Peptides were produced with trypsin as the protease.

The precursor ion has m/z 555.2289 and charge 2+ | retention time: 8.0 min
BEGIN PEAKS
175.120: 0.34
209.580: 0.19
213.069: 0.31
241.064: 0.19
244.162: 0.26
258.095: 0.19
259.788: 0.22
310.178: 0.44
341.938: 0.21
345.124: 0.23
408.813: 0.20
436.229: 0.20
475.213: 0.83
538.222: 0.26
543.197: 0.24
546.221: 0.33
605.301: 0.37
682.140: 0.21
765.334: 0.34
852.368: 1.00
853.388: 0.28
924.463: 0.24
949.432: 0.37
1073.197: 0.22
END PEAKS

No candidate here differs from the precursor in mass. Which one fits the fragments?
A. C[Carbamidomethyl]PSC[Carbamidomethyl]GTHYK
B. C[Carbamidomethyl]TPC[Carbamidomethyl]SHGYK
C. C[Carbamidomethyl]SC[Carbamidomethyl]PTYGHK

Choice A (C[Carbamidomethyl]PSC[Carbamidomethyl]GTHYK).

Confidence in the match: 0.99
Interpreted peaks:
- 258.10: b2
- 310.18: y2
- 345.12: b3
- 475.21: y8^2
- 546.22: prec-H2O^2
- 605.30: y5
- 765.33: y6
- 852.37: y7
- 949.43: y8